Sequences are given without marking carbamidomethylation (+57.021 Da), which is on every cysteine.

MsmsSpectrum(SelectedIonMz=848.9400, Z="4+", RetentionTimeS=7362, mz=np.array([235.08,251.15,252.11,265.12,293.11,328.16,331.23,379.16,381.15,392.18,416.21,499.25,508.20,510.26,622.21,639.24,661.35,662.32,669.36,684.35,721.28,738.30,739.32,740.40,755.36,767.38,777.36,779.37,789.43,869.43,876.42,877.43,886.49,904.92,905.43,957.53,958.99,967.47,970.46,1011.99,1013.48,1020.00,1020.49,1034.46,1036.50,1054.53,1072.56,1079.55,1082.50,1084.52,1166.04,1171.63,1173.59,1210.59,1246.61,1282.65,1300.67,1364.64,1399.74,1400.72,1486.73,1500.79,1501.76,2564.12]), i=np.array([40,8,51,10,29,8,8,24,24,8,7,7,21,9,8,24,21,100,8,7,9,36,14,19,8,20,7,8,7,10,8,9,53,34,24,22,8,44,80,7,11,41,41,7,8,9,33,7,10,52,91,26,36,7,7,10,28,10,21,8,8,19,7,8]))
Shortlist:
  NHEEEVKGLQAQIASSGLTVEVDAPKSQDLAK selected as M+1 - moderate, 80%
  NHEEEVKGLQAQ[Deamidated]IASSGLTVEVDAPKSQDLAK - very low, 5%
From protein: Keratin, type I cytoskeletal 18 (KRT18, P05783); Neutral mass: 3391.731 Da (M+1 peak)
Assigned peaks, assuming the first:
331.23,y(3)
661.35,y(6)
789.43,y(7)
886.49,y(8)
957.53,y(9)
1072.56,y(10)
1171.63,y(11)
1300.67,y(12)
1399.74,y(13)
1500.79,y(14)
252.11,b(2)
381.15,b(3)
639.24,b(5)
738.30,b(6)
1036.50,b(9)
1054.53,y(10)-H2O
1282.65,y(12)-H2O
235.08,b(2)-NH3
622.21,b(5)-NH3
721.28,b(6)-NH3
1400.72,b(27)-H2O 2+
328.16,int. QAQ
669.36,int. PKSQDL

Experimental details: The sample derives from Homo sapiens. Recorded for this sample: material: colon mucosa biopsy (sigmoid); clinical group: ulcerative colitis (non-inflamed tissue); method: nanoLC C18, Q Exactive Plus, positive DDA, label-free. The protein sample was treated with trypsin for digestion. The method of fragmentation was HCD.